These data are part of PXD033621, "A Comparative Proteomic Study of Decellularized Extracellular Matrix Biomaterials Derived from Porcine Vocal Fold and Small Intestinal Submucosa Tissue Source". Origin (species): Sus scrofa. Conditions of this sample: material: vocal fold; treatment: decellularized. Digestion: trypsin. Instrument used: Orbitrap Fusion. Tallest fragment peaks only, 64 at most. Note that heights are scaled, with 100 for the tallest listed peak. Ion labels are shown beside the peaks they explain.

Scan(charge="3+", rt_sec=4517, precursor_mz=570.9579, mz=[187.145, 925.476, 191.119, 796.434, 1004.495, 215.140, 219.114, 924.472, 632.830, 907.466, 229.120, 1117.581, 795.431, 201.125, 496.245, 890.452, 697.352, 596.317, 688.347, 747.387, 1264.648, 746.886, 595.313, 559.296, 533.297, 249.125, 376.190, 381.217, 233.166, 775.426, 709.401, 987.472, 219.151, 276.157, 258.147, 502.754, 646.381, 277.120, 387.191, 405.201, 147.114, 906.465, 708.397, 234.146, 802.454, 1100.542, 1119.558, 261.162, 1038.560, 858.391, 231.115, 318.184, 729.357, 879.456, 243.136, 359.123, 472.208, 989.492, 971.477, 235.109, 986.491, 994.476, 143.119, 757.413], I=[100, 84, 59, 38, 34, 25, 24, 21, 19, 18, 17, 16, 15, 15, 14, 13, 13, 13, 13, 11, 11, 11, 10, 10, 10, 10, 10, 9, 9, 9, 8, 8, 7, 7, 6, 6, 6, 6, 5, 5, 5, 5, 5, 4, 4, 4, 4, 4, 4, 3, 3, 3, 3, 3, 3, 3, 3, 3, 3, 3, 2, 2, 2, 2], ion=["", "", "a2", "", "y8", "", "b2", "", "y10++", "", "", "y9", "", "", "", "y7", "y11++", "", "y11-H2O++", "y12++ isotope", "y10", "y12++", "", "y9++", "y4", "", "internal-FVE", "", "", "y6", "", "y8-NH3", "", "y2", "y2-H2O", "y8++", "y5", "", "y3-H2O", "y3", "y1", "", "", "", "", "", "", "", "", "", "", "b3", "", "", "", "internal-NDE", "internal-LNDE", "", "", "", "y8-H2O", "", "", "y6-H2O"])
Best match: AFVEFLNDEIKEEK
Match confidence: 99%
Intensity explained: 40%
Cleavages seen: 12 of 13
Further peaks fit a co-eluting peptide: TLESLVDFSK, charge 2, m/z 569.80; its peaks: b2 215.140, y2 234.146, y3 381.217, y4 496.245, y5 595.313, y6 708.397, y7 795.431, y8 924.472